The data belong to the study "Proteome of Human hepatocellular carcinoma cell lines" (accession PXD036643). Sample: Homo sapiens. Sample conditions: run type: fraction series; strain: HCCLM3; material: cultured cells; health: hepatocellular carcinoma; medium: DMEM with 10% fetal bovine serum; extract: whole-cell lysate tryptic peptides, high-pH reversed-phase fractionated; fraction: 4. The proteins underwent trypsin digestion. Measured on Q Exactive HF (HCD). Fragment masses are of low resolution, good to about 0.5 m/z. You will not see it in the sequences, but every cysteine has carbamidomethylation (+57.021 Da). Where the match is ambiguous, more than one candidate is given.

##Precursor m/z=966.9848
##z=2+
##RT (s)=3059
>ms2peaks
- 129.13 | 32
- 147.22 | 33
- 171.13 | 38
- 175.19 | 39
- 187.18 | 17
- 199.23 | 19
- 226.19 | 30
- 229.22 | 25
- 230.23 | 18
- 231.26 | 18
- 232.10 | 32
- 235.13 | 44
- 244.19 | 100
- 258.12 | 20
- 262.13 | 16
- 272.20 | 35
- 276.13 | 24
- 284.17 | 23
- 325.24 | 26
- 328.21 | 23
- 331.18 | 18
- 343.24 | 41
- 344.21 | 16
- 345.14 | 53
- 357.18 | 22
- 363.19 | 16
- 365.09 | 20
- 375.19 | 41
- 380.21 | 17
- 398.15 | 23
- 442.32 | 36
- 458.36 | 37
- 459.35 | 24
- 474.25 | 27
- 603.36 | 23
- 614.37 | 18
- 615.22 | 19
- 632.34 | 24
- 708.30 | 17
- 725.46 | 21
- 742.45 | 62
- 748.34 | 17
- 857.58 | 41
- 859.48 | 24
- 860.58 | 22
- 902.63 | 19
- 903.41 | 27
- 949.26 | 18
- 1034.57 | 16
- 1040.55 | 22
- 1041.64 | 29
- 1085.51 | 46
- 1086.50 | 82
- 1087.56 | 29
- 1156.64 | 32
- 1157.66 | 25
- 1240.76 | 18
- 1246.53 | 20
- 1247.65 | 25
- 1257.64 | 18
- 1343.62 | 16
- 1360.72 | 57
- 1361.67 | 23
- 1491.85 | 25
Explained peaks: 147.22 y1+ +K, 244.19 y2+ +P, 357.18 y3+ +L, 458.36 y4+ +T, 1156.64 y10+, 1257.64 y11+ +T, 1491.85 y13+ +PH, 229.22 b2+ +LD, 343.24 b3+ +N, 442.32 b4+ +V, 129.13 y1-H2O+, 226.19 y2-H2O+, 1041.64 y9-H2O+, 1240.76 y11-NH3+, 325.24 b3-H2O+, 1157.66 y10+ 13C
Putative IDs:
  LDNVPHTPSSYIETLPK and a sodium ion in place of a proton (+21.982 Da), position not fixed by the fragments | 90%
Neutral mass: 1931.955 Da